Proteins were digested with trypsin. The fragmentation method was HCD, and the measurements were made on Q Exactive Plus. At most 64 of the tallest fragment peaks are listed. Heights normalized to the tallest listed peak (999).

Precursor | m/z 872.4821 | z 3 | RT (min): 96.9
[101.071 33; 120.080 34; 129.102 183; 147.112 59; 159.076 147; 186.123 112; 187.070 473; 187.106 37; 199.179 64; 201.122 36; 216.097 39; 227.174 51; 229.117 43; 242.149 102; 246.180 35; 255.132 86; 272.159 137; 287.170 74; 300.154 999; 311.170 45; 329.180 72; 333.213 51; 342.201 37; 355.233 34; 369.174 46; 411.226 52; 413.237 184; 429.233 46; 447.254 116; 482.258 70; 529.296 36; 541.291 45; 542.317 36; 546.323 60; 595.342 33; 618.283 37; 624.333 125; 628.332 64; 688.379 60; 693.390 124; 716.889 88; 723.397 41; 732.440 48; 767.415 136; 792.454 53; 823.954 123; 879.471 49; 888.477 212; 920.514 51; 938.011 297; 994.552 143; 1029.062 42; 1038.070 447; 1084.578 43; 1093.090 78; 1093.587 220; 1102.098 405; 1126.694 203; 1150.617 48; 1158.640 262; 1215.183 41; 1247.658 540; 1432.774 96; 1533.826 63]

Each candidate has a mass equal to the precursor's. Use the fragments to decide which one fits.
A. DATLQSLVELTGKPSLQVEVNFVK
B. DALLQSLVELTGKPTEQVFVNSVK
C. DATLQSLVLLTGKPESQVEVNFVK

The answer is B.

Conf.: 0.99
Peak labels: 147.112 = y1+ | 246.180 = y2+ | 333.213 = y3+ | 447.254 = y4+ | 546.323 = y5+ | 693.390 = y6+ | 792.454 = y7+ | 920.514 = y8+ | 1247.658 = y11+ | 624.333 = y11++ | 688.379 = y12++ | 1432.774 = y13+ | 716.889 = y13++ | 1533.826 = y14+ | 767.415 = y14++ | 823.954 = y15++ | 888.477 = y16++ | 938.011 = y17++ | 994.552 = y18++ | 1038.070 = y19++ | 1102.098 = y20++ | 1158.640 = y21++ | 1215.183 = y22++ | 187.070 = b2+ | 300.154 = b3+ | 413.237 = b4+ | 541.291 = b5+ | 628.332 = b6+ | 129.102 = y1-H2O+ | 529.296 = y5-NH3+ | 879.471 = y16-H2O++ | 1029.062 = y19-H2O++ | 1093.090 = y20-H2O++ | 1093.587 = y20-NH3++ | 723.397 = b7-H2O+ | 159.076 = a2+ | 272.159 = a3+ | 186.123 = internal GK | 187.106 = internal SV | 199.179 = internal LL-CO | 201.122 = internal SL | 216.097 = internal QS | 227.174 = internal LL | 229.117 = internal VE | 242.149 = internal LQ | 287.170 = internal TGK | 311.170 = internal LQS-H2O | 329.180 = internal LQS | 342.201 = internal LVE | 355.233 = internal LLQ | 429.233 = internal SLVE | 101.071 = imm. Q | 120.080 = imm. F